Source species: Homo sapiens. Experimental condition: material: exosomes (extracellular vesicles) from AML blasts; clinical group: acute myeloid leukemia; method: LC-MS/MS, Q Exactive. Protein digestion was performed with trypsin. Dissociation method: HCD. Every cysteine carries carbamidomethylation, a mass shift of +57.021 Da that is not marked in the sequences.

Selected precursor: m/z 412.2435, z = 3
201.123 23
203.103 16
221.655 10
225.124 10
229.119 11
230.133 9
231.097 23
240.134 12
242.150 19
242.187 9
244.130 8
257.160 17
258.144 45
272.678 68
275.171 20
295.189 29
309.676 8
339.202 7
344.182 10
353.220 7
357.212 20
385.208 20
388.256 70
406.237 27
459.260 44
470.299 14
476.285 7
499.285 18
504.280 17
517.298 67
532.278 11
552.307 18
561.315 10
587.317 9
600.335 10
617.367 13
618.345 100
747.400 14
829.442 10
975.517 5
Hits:
1. LKDLFTELQK - 0.99
Molecular formula: C57H95N13O17 | Theoretical neutral mass: 1233.6969 Da | Mass error: +9.5 ppm | From protein: Integrin alpha-L (ITGAL, P20701) | Location: 320-329 | Taxon: Homo sapiens | Measured neutral mass: 1233.709 Da | Order not fixed by the main ion series: Q9-K10
Peak labels:
int. DL-CO: 201.123
int. TE-CO: 203.103
int. DL: 229.119
int. TE: 231.097
int. LQ: 242.150
b2: 242.187
int. KD: 244.130
y2-H2O: 257.160
y2-NH3: 258.144
y2: 275.171
y5^2+: 309.676
b3-H2O: 339.202
int. TEL: 344.182
b3: 357.212
y3: 388.256
prec-H2O^3+: 406.237
b4: 470.299
y4-H2O: 499.285
int. KDLF: 504.280
y4: 517.298
y9-H2O^2+: 552.307
y9^2+: 561.315
b5-NH3: 600.335
b5: 617.367
y5: 618.345
y6-H2O: 747.400
b7-H2O: 829.442
y8-H2O: 975.517